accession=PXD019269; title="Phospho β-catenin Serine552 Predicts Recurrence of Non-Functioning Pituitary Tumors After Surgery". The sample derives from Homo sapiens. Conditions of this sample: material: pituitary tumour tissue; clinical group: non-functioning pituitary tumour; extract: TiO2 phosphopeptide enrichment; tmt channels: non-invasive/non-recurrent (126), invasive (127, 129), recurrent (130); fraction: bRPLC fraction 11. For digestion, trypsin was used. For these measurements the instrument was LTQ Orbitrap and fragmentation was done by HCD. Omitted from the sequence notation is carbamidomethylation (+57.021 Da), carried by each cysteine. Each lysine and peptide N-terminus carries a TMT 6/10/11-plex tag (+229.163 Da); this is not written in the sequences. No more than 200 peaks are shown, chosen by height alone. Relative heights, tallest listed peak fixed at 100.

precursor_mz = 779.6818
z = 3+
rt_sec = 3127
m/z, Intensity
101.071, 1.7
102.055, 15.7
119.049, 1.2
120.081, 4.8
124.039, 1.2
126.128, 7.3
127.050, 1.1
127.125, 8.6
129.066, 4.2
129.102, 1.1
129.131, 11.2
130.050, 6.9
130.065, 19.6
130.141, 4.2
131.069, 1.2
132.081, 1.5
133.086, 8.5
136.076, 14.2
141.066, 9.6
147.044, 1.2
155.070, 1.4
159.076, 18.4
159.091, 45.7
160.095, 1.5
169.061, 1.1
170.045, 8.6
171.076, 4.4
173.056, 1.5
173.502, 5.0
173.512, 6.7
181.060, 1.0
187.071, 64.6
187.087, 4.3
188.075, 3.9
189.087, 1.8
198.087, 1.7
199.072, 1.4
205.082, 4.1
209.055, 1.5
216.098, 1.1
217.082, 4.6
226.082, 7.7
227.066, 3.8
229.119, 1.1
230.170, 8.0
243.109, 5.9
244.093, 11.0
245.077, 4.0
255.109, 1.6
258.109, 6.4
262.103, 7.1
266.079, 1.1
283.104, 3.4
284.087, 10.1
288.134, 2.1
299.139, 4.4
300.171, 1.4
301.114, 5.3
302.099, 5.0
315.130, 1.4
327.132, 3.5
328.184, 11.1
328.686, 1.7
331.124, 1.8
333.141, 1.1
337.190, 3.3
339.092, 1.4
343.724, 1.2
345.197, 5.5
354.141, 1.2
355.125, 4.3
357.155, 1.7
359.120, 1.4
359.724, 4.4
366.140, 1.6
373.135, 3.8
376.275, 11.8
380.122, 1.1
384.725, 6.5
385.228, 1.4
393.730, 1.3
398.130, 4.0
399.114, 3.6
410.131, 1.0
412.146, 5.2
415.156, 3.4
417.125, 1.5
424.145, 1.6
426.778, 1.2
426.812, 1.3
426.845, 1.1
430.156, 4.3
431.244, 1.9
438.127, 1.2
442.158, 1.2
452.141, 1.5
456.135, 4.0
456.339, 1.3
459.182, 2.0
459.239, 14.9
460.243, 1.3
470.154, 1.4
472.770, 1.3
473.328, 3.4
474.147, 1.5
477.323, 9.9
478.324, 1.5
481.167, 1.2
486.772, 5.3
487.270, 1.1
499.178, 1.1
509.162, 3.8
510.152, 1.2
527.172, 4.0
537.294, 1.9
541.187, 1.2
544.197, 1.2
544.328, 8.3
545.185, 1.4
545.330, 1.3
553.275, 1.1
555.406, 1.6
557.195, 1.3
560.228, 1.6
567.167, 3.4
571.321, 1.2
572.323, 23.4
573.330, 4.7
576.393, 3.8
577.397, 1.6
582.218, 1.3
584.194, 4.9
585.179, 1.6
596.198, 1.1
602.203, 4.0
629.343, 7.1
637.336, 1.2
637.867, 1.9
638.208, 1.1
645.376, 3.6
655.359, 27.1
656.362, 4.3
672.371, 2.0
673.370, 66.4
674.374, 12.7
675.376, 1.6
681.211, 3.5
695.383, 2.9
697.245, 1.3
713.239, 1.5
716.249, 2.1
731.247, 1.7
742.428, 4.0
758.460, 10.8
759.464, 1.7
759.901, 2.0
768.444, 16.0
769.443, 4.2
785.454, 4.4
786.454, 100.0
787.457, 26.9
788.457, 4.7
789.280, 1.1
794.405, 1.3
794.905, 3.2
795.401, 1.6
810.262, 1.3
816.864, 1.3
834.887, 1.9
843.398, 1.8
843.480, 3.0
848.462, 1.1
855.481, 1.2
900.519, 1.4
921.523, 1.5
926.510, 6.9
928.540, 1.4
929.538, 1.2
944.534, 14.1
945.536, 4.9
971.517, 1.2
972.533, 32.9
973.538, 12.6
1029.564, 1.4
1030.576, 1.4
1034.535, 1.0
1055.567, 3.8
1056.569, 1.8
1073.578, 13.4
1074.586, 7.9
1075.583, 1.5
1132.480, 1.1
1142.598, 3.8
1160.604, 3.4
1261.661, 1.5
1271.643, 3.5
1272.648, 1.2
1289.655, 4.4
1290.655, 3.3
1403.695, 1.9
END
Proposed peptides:
1. DNLTLWTSENQGDEGDAGEG (prob. 99%)
Elemental formula: C93[13C]4H146N25[15N]O41 | Precursor mass error: -0.3 ppm | Matched intensity: 66% | Termini: one end was not made by the enzyme
Interpreted peaks:
786.45: b(5)
673.37: b(4)
187.07: y(2)-H2O
159.09: Imm-W
972.53: b(6)
655.36: b(4)-H2O
787.46: b(5) iso1
572.32: b(3)
768.44: b(5)-H2O
102.06: Imm-E
459.24: b(2)
944.53: a(6)
1073.58: b(7)
674.37: b(4) iso1
973.54: b(6) iso1
129.13: reporter
244.09: y(3)-H2O
758.46: a(5)
284.09: internal-GDE-H2O
127.13: reporter
544.33: a(3)
230.17: cleaved tag
1074.59: b(7) iso1
126.13: reporter
262.10: y(3)
258.11: internal-AGE
243.11: internal-NQ
345.20: b(1)
301.11: internal-QGD
302.10: internal-GDE
945.54: a(6) iso1
573.33: b(3) iso1
788.46: b(5) iso2
217.08: internal-SE
1289.66: b(9)
171.08: internal-TS-H2O
430.16: y(5)-H2O
656.36: b(4)-H2O iso1
769.44: b(5)-H2O iso1
130.14: reporter
129.07: internal-AG
205.08: y(2)
245.08: internal-DE
188.08: y(2)-H2O iso1
1142.60: b(8)-H2O
227.07: internal-DE-H2O
373.14: internal-EGDA
1055.57: b(7)-H2O
645.38: a(4)
1271.64: b(9)-H2O
1160.60: b(8)
415.16: internal-NQGD
1290.66: b(9) iso1
288.13: internal-WT
459.18: internal-SENQ
1403.70: b(10)
431.24: a(2)
331.12: internal-SEN
1056.57: b(7)-H2O iso1
189.09: internal-TS
731.25: y(8)-H2O
759.46: a(5) iso1
101.07: Imm-Q
675.38: b(4) iso2
1075.58: b(7) iso2
160.10: Imm-W iso1
417.13: internal-DEGD
1261.66: a(9)
173.06: internal-GD
315.13: y(4)-H2O
300.17: internal-LW
199.07: internal-SE-H2O
359.12: internal-GDEG
460.24: b(2) iso1
545.33: a(3) iso1
1272.65: b(9)-H2O iso1
333.14: y(4)